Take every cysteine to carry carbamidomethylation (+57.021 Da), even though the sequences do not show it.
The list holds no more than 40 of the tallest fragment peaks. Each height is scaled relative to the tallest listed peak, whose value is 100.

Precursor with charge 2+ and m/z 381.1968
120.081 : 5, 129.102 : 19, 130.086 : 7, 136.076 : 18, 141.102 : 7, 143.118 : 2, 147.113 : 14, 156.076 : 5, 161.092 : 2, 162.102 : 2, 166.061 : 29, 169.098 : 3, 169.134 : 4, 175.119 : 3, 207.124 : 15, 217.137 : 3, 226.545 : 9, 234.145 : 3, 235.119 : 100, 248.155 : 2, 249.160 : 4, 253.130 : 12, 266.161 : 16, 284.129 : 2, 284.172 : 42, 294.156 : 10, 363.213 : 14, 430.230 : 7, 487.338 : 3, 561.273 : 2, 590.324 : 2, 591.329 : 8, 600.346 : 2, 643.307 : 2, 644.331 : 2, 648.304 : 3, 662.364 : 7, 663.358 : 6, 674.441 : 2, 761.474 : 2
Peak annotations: y1 +K 147.113 | y4 +PGE 430.230 | y5 +M 561.273 | y6 +S 648.304 | y1-H2O 129.102 | y1-NH3 130.086
Proposed sequence: ISMPGEK (fairly high)
Backbone bonds with an ion: 4 of 6 | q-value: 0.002 | From protein: 1-phosphofructokinase (Ferpe_1774, H9UE84) | Protein positions: 102-108 | Protein's organism: Fervidobacterium pennivorans | Neutral mass: 760.379 Da

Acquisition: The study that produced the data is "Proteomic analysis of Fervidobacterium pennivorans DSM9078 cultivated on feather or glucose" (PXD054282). The sample was prepared from Fervidobacterium pennivorans DSM 9078. Experimental condition: strain: DSM 9078; genome: CP003260. For digestion, trypsin was used. The mass spectrometer was Orbitrap Exploris 480.